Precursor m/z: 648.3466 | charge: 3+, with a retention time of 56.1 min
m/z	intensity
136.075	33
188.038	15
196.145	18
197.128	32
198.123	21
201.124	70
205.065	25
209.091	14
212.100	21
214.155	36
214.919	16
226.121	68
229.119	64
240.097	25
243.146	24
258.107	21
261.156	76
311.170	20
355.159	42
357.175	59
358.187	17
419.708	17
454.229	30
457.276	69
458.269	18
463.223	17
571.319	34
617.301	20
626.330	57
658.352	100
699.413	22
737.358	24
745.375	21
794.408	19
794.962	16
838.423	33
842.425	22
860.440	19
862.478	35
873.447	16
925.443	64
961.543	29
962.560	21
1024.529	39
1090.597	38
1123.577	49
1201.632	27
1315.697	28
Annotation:
| m/z | ion |
|---|---|
| 261.156 | y2 |
| 457.276 | y4 |
| 571.319 | y5 |
| 699.413 | y6 |
| 862.478 | y7 |
| 961.543 | y8 |
| 1090.597 | y9 |
| 1315.697 | y11 |
| 658.352 | y11++ |
| 229.119 | b2 |
| 357.175 | b3 |
| 243.146 | y2-H2O |
| 1201.632 | y10-NH3 |
| 201.124 | a2 |
| 197.128 | internal PV |
| 212.100 | internal NP |
| 240.097 | internal EQ-H2O |
| 258.107 | internal EQ |
| 311.170 | internal NPV |
| 355.159 | internal PQE |
| 454.229 | internal PQEV |
| 136.075 | imm. Y |
Top hit: VEQIGTPQEVYKNPVNK (0.99)
Mods: none | Explained intensity: 56% | Bond coverage: 10 of 16 | Measured neutral mass: 1942.018 Da | Stretches of unproven order: V1-E2, I4-T6, P7-Q8, P14-V15, N16-K17

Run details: Species listed for the study: Streptococcus pneumoniae TIGR4 and Streptococcus pneumoniae D39. Proteins were cut into peptides with trypsin. Mass spectrometer used: Q Exactive HF.